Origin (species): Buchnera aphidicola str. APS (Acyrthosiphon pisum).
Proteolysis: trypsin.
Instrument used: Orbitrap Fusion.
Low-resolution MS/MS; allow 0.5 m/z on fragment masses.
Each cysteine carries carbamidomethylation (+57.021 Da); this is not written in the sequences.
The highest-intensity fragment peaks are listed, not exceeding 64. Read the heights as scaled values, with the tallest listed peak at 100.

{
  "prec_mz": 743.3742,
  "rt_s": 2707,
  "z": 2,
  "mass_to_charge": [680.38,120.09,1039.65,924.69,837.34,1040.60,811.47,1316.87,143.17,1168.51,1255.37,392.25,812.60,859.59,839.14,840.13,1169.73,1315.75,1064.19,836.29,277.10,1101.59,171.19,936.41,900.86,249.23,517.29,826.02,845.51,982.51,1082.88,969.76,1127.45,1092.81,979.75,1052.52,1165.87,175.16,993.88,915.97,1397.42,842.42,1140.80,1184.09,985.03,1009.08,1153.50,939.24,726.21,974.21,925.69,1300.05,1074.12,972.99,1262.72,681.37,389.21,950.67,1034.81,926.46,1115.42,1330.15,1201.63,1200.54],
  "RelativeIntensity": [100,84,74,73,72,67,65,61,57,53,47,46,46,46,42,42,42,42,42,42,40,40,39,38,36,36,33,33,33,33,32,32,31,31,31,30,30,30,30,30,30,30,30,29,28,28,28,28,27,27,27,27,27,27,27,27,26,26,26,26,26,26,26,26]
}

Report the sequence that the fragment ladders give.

The uncharged mass of the precursor at m/z 743.3742 (2+) is 1484.734 Da.

y series read C-terminus first; origin at water plus a proton (19.018):
y1 175.16: +156.14 = R
y3 389.21: +214.05 = a gap that could be D + V, or L/I + T
y4 517.29: +128.08 = K/Q
y5 680.38: +163.09 = Y
y6 811.47: +131.09 = M
y7 924.69: +113.22 = L/I
y8 1039.65: +114.96 = D
y9 1168.51: +128.86 = E
y10 1315.75: +147.24 = F
Step from the final y ion to the whole peptide (MH+): 169.99 = a gap that could be A + V, or G + L/I

Putting the steps together: [169.99]FEDLMY(K/Q)[214.05]R. This is not a full sequence. I and L are not distinguished.

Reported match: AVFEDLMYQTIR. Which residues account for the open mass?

The gap of 169.99 is AV, calculated 170.106.
The gap of 214.05 is TI, calculated 214.132.
Calculated mass 1484.733 Da; observed 1484.734 Da.

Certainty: confident
Labelled peaks: 120.09 is Imm-F; 143.17 is a_2; 171.19 is b_2; 175.16 is y_1; 389.21 is y_3; 517.29 is y_4; 680.38 is y_5; 681.37 is y_5+i; 811.47 is y_6; 924.69 is y_7; 925.69 is y_7+i; 1039.65 is y_8; 1168.51 is y_9; 1315.75 is y_10